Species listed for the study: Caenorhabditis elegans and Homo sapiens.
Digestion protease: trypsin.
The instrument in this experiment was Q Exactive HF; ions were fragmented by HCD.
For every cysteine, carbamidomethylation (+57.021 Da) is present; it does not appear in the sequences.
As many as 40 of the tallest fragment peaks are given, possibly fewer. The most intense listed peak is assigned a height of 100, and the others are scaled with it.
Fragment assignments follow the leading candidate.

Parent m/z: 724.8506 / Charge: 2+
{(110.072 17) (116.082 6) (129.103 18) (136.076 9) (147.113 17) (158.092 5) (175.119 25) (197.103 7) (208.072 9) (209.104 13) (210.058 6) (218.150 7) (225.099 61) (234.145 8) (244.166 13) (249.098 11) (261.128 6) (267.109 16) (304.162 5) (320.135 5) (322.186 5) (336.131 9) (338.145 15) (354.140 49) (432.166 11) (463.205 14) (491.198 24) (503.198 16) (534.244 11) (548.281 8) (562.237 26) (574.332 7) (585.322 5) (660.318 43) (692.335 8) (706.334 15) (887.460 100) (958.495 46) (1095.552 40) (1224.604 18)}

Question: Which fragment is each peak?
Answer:
175.119	y(1)
574.332	y(5)
887.460	y(8)
958.495	y(9)
1095.552	y(10)
548.281	y(10)++
1224.604	y(11)
225.099	b(2)
354.140	b(3)
491.198	b(4)
562.237	b(5)
158.092	y(1)-NH3
336.131	b(3)-H2O
197.103	a(2)
463.205	a(4)
534.244	a(5)
209.104	int HA
249.098	int HE-H2O
267.109	int HE
320.135	int EHA-H2O
338.145	int EHA
110.072	imm(H)

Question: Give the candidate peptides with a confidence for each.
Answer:
1) SHEHAPSEVSNVR - 99%

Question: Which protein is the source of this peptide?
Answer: Ig-like and fibronectin type-III domain-containing protein 1 (igdb-1, O18016, Caenorhabditis elegans), residues 813 to 825 (other genes whose proteins hold it: 1).

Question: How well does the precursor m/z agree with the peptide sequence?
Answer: The theoretical value, m/z 724.8475, yields a relative error of +4.3 ppm.